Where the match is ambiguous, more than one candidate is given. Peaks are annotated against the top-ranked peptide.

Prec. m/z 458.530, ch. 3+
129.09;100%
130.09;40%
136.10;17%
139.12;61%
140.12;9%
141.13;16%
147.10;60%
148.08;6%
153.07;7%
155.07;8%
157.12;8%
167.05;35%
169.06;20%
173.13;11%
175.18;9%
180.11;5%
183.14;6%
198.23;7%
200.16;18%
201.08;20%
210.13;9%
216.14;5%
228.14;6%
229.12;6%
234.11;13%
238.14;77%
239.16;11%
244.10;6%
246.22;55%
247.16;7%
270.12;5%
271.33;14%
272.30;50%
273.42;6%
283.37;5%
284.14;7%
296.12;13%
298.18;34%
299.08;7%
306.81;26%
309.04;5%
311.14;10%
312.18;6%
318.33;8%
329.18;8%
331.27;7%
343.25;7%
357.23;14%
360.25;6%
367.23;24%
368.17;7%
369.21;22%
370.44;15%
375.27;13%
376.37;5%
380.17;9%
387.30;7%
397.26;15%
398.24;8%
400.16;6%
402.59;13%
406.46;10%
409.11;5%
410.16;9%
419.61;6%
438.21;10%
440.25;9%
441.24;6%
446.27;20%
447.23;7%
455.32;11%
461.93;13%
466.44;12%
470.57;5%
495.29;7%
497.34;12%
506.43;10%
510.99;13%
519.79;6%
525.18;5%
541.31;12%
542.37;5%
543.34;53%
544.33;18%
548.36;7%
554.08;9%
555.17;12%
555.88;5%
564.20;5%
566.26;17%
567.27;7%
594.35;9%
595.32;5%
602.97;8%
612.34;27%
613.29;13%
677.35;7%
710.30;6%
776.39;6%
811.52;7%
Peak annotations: y_1-H2O 129.09, y_1 147.10, a_2 173.13, b_2 201.08, y_2-H3PO4 216.14, a_3 244.10, b_3 272.30, y_2-H2O 296.12, b_4 369.21, b_6-H3PO4 566.26, b_6-H3PO4 13C 567.27, y_6-H3PO4 612.34, y_6-H3PO4 13C 613.29, y_6 710.30
Proposed peptide: AEAPS[Phospho]KVEAPS[Phospho]K, 0.99
PTMs: phosphorylation on S5 and phosphorylation on S11
Formula: C52H90N14O25P2
Backbone bonds with an ion: 5 of 11

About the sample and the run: This one is from Mus musculus. Spectra were acquired on Orbitrap Fusion Lumos. Expect fragment mass errors of up to 0.5 m/z.